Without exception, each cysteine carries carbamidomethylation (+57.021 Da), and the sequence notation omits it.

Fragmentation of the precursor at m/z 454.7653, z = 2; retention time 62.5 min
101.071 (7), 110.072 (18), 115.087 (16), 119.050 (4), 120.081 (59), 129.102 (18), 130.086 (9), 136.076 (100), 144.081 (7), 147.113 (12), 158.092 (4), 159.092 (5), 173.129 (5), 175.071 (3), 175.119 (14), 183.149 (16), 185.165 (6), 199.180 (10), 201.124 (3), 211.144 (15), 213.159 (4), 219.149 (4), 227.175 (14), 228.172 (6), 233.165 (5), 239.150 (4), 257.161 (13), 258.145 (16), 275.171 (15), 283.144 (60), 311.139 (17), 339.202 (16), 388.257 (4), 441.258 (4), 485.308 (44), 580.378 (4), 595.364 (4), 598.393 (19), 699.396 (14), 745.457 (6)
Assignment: YFLPLQK (confident)
Modified residues: none
Calculated monoisotopic mass: 907.5167 Da
Bonds covered: 6 of 6
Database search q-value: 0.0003
Source protein: Protein DOP1B (DOP1B, Q9Y3R5)
Position in protein: 132-138
Organism: Homo sapiens
Order not shown by the fragments: none
What each peak is: {"101.071": "immonium Q", "120.081": "immonium F", "129.102": "y1-H2O", "130.086": "y1-NH3", "136.076": "immonium Y", "147.113": "y1", "183.149": "internal-LP-CO", "211.144": "internal-LP", "257.161": "y2-H2O", "258.145": "y2-NH3", "275.171": "y2", "283.144": "a2", "311.139": "b2", "339.202": "internal-PLQ", "388.257": "y3", "485.308": "y4", "598.393": "y5", "745.457": "y6"}

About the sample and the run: The biological source of the sample is Homo sapiens. Androgen-sensitive VCaP prostate cancer cells were stimulated with the synthetic androgen R1881 and treated with the AR antagonist darolutamide, and profiled by label-free proteomics at two time points. The study compares protein responses with transcript responses to androgen stimulation and AR inhibition. Conditions of this sample: strain: VCaP; material: prostate cancer cell line. Protein digestion was performed with trypsin. MS2 spectra: HCD, acquired on Q Exactive Plus.